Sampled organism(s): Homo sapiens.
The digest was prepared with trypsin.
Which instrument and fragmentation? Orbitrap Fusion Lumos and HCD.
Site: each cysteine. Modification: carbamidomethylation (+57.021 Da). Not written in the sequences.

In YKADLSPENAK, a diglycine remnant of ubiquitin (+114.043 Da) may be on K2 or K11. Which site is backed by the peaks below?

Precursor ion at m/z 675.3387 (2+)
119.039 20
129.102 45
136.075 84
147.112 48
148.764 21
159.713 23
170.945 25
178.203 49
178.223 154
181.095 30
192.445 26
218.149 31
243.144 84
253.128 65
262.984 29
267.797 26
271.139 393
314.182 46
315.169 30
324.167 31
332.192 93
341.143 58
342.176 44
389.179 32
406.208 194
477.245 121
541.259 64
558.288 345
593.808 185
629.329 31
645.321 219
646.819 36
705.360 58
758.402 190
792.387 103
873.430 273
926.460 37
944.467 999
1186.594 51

Answer: K2 (YK(+114.04)ADLSPENAK). Judged by y5+ at 558.288, y8+ at 873.430 and y9+ at 944.467, the fit is to K2 and not to K11.

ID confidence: 99%
Peak identities: 147.112: y1+, 218.149: y2+, 332.192: y3+, 558.288: y5+, 645.321: y6+, 758.402: y7+, 873.430: y8+, 944.467: y9+, 1186.594: y10+, 593.808: y10++, 406.208: b2+, 477.245: b3+, 705.360: b5+, 792.387: b6+, 129.102: y1-H2O+, 314.182: y3-H2O+, 315.169: y3-NH3+, 541.259: y5-NH3+, 926.460: y9-H2O+, 389.179: b2-NH3+, 341.143: int PEN, 136.075: imm(Y)